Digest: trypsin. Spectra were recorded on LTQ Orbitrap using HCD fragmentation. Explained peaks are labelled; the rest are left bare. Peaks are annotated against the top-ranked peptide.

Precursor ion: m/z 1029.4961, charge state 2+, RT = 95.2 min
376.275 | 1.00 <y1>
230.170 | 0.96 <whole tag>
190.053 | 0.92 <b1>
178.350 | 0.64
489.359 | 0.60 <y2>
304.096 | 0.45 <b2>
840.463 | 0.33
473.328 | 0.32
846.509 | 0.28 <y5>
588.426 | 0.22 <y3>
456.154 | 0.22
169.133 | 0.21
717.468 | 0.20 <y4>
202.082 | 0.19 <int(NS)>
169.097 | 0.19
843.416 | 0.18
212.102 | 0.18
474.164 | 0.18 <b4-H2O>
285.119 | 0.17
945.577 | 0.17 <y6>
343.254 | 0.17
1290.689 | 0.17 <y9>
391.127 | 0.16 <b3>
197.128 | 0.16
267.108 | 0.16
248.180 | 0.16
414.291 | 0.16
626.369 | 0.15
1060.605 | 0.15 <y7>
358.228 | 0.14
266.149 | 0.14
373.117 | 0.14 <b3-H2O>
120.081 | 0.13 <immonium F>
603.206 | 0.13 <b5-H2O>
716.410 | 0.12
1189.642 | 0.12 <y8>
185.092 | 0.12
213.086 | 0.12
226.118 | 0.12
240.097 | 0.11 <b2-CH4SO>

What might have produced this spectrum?
1) [Acetyl]-M[Oxidation]NSTEFTEDVEEVLK[TMT6plex]	probable

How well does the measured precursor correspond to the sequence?
The deviation from the calculated m/z of 1029.4930 is +3.1 ppm.

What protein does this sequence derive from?
BEN domain-containing protein 3 (BEND3, Q5T5X7, Homo sapiens), residues 1 to 15.